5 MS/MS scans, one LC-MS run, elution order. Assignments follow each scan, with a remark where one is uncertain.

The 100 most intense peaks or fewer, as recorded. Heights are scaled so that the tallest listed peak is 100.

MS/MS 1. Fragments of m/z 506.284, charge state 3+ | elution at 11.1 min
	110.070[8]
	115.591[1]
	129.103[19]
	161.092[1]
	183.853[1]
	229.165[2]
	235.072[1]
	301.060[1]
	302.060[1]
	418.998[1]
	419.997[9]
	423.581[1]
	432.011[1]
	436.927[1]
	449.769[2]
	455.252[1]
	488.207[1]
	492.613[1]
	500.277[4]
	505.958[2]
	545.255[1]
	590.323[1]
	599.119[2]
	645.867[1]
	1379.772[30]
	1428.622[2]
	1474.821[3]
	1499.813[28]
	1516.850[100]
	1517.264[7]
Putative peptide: no reliable match
Precursor neutral mass: 1515.830 Da

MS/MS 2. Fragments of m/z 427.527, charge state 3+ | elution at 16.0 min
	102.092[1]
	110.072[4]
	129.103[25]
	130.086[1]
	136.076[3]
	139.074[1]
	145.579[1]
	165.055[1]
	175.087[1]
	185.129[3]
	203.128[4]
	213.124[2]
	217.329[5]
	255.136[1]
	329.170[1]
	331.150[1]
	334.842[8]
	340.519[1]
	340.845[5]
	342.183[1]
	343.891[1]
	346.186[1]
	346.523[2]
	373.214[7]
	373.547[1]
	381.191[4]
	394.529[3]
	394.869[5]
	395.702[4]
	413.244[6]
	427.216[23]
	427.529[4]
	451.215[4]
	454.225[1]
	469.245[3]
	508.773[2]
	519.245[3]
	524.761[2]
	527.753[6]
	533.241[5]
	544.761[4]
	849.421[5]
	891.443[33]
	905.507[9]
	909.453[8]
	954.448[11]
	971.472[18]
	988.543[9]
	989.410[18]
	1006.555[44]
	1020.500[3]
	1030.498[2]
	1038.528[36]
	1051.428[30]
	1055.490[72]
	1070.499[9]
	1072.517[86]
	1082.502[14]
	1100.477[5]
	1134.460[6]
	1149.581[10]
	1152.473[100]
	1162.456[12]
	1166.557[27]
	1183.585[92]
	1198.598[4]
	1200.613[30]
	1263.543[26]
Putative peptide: none found
Precursor neutral mass: 1279.559 Da

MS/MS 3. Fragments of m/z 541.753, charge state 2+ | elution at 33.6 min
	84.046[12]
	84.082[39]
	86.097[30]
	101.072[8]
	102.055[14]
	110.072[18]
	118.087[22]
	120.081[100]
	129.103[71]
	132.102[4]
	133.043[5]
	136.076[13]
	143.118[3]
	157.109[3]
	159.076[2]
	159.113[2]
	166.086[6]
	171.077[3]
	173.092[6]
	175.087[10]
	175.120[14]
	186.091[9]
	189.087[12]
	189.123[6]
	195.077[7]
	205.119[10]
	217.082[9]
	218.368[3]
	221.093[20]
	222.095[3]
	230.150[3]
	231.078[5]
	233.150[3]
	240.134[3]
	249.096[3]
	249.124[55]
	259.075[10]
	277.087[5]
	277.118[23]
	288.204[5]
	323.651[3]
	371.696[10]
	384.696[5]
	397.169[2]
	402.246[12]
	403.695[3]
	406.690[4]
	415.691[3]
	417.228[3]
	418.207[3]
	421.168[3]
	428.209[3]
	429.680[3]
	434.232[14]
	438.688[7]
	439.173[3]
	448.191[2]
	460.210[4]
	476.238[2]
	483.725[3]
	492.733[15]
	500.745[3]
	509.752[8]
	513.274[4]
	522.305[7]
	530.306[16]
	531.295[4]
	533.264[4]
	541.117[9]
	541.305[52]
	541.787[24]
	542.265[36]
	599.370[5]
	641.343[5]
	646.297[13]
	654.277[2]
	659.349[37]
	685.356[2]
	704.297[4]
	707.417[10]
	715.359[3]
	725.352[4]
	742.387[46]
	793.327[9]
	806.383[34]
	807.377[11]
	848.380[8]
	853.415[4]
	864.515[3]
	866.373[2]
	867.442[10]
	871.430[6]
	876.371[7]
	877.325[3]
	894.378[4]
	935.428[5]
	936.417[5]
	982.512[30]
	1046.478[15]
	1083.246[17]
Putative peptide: FEM(+15.99)EQNLR
Chance of being right: 0.99
Also possible: none
Chemical formula: C45H71N13O16S | Precursor neutral mass: 1081.491 Da | Residues whose order the peaks leave open: none
Labelled peaks: [(175.120, "y1"), (288.204, "y2"), (402.246, "y3"), (530.306, "y4"), (659.349, "y5"), (806.383, "y6"), (403.695, "y6^2+"), (935.428, "y7"), (277.118, "b2"), (157.109, "y1-H2O"), (513.274, "y4-NH3"), (641.343, "y5-H2O"), (742.387, "y6-CH4SO"), (371.696, "y6-CH4SO^2+"), (871.430, "y7-CH4SO"), (249.124, "a2"), (509.752, "p-CH4SO^2+"), (84.046, "E-H2O immonium"), (86.097, "L/I immonium"), (101.072, "Q immonium"), (102.055, "E immonium"), (120.081, "F immonium")]

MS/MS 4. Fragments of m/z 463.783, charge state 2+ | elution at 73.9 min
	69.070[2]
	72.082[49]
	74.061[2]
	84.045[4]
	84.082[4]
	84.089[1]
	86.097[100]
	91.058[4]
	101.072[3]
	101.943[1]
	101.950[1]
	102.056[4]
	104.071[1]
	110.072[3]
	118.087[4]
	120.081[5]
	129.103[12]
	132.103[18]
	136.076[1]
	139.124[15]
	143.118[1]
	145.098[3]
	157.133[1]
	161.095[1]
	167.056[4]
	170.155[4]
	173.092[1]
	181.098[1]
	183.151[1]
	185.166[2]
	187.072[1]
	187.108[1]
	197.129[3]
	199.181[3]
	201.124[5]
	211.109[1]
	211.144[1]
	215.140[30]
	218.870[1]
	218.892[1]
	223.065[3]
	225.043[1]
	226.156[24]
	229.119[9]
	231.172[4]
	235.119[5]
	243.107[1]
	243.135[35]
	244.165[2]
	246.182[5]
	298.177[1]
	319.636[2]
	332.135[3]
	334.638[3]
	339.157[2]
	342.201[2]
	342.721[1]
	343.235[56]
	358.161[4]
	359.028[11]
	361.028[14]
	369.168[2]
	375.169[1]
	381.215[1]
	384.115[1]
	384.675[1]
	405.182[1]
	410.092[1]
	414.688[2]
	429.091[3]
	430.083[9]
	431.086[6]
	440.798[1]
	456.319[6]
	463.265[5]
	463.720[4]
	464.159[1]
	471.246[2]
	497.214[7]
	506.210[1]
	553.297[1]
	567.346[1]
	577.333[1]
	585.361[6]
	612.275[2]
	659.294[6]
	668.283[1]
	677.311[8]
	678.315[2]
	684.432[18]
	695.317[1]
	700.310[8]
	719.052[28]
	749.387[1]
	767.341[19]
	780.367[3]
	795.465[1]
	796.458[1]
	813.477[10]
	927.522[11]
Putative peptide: IEVEIPKV
Chance of being right: 0.98
Also possible: none
Chemical formula: C43H75N9O13 | Precursor neutral mass: 925.551 Da | Residues whose order the peaks leave open: none
Labelled peaks: [(118.087, "y1"), (246.182, "y2"), (343.235, "y3"), (456.319, "y4"), (585.361, "y5"), (684.432, "y6"), (342.721, "y6^2+"), (813.477, "y7"), (243.135, "b2"), (342.201, "b3"), (471.246, "b4"), (795.465, "y7-H2O"), (215.140, "a2"), (183.151, "internal IP-CO"), (201.124, "internal EV-CO"), (211.109, "internal EV-H2O"), (211.144, "internal IP"), (226.156, "internal PK"), (229.119, "internal EV"), (358.161, "internal EVE"), (72.082, "V immonium"), (84.045, "E-H2O immonium"), (84.082, "K-NH3 immonium"), (86.097, "L/I immonium"), (102.056, "E immonium")]

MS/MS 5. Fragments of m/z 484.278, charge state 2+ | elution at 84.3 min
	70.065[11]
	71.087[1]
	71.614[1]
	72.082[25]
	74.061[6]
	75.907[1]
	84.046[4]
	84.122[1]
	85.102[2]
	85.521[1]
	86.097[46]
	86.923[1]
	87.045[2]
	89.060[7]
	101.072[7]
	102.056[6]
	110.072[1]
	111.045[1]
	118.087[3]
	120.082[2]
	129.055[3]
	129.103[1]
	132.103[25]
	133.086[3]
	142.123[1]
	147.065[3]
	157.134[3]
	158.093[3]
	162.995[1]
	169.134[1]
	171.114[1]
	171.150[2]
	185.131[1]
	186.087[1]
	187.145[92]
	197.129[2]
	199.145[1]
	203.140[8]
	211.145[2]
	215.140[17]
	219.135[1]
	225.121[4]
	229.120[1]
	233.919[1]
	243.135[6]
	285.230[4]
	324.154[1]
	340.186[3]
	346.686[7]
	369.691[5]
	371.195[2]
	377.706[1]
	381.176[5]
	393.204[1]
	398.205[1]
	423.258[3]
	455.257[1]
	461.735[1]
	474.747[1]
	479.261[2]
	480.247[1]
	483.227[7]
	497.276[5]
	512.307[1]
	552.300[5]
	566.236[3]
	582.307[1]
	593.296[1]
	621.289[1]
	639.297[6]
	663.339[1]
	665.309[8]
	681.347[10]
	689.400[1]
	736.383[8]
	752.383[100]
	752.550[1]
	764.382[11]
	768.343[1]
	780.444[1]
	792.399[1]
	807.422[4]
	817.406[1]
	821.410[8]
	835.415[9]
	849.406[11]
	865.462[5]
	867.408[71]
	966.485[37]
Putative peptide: unidentified
Precursor neutral mass: 966.541 Da

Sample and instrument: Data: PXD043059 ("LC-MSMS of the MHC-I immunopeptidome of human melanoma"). Sample species: Homo sapiens. Sample details: extract: MHC class I immunoprecipitated peptides. Note that the peptides were measured with no protease digestion. Which instrument? orbitrap.